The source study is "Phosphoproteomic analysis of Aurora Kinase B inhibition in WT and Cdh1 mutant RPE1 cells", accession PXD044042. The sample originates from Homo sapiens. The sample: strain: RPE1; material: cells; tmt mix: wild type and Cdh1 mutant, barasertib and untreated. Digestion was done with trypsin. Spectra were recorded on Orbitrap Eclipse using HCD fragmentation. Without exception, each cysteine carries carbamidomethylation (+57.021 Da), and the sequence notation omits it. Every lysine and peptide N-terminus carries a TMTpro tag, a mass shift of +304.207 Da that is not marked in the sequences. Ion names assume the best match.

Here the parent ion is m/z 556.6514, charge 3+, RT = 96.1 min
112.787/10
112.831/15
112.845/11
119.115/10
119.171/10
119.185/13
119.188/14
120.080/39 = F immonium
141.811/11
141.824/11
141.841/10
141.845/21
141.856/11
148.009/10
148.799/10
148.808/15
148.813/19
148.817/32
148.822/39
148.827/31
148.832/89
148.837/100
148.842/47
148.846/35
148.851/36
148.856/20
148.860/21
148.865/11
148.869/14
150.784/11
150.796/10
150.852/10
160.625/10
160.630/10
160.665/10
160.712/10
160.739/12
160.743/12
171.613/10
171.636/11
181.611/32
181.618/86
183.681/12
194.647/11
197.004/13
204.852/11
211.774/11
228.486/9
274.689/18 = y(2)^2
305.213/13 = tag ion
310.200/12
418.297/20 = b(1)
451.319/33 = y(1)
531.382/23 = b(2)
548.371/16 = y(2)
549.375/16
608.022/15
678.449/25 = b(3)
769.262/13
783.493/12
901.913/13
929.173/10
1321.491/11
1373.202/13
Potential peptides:
#1 ILFFNT(ph)PK: 0.90
Theoretical neutral mass: 1666.9345 Da; Precursor mass error: -1.3 ppm; Explained intensity: 15%; Bond coverage: 5 of 7; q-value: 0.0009; Protein: 26S proteasome non-ATPase regulatory subunit 8 (PSMD8, P48556); Taxon: Homo sapiens; Measured neutral mass: 1666.932 Da; Stretches of unproven order: F4-T6